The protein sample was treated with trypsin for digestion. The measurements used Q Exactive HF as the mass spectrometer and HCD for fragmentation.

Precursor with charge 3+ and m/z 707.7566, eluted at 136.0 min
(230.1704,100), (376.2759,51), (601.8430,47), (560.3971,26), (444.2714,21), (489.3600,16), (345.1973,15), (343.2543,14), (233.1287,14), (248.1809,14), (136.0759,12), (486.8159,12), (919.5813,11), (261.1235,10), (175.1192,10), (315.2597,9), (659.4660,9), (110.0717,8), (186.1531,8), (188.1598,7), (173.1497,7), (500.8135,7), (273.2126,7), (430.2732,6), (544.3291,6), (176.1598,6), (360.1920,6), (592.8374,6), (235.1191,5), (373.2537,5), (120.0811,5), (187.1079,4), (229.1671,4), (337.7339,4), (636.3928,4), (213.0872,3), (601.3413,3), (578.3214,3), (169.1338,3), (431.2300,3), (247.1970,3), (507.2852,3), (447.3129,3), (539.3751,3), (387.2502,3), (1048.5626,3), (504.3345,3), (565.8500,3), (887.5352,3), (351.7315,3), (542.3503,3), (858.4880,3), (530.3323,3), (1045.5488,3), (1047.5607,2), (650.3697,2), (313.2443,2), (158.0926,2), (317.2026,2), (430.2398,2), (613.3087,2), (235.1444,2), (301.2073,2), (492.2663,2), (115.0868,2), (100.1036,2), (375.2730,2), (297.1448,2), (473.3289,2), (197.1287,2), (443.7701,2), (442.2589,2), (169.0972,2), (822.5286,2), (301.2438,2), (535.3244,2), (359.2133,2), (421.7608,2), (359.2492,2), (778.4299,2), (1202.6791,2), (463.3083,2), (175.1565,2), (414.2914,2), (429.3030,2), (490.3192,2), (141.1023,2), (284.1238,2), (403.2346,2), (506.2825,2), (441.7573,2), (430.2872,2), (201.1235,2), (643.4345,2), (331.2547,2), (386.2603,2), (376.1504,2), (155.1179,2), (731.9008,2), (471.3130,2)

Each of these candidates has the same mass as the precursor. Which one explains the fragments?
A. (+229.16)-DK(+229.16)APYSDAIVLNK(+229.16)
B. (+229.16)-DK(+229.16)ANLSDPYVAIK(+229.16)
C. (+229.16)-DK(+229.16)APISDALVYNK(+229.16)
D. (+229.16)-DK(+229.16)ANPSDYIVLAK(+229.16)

Which one? B, (+229.16)-DK(+229.16)ANLSDPYVAIK(+229.16). Matched ions (b and y): 5 for A, 17 for B, 5 for C and 10 for D.

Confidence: 0.99
Peak annotations: 376.28: y_1, 489.36: y_2, 560.40: y_3, 659.47: y_4, 822.53: y_5, 919.58: y_6, 345.20: b_1, 351.73: b_2++, 387.25: b_3++, 887.54: b_4, 444.27: b_4++, 500.81: b_5++, 544.33: b_6++, 1202.68: b_7, 601.84: b_7++, 650.37: b_8++, 731.90: b_9++, 359.25: y_1-NH3, 535.32: b_6-H2O++, 592.84: b_7-H2O++, 317.20: a_1, 360.19: internal PYV, 376.15: internal DPY, 431.23: internal PYVA, 136.08: imm(Y), 230.17: whole tag